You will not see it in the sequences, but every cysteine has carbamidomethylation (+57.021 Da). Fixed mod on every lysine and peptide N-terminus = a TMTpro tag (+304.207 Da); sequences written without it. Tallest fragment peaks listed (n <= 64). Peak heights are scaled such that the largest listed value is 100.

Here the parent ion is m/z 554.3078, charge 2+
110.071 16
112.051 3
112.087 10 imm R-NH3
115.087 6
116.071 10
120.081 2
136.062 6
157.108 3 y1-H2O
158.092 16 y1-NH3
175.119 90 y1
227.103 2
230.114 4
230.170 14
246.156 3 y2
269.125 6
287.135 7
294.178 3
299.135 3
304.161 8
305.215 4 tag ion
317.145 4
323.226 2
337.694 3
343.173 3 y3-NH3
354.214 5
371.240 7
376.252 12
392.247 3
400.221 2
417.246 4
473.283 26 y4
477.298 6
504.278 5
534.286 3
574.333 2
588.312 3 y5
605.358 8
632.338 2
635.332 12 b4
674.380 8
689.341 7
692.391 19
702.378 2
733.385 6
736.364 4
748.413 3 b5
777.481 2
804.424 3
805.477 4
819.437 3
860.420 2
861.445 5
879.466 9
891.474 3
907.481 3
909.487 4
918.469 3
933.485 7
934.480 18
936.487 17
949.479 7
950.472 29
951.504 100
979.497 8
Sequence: GSADLNAR
P(correct): 0.99
Mods: only the fixed ones
Formula: C39[13C]7H79N13[15N]2O16
Error: +0.5 ppm
Matched intensity: 28%
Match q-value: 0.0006
Order taken from the database: G1-A3

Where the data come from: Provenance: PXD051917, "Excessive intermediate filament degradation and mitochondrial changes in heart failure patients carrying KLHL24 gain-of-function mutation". Species of origin: Homo sapiens. Digestion protease: trypsin. MS instrument: Orbitrap Exploris 480 | fragmentation: HCD.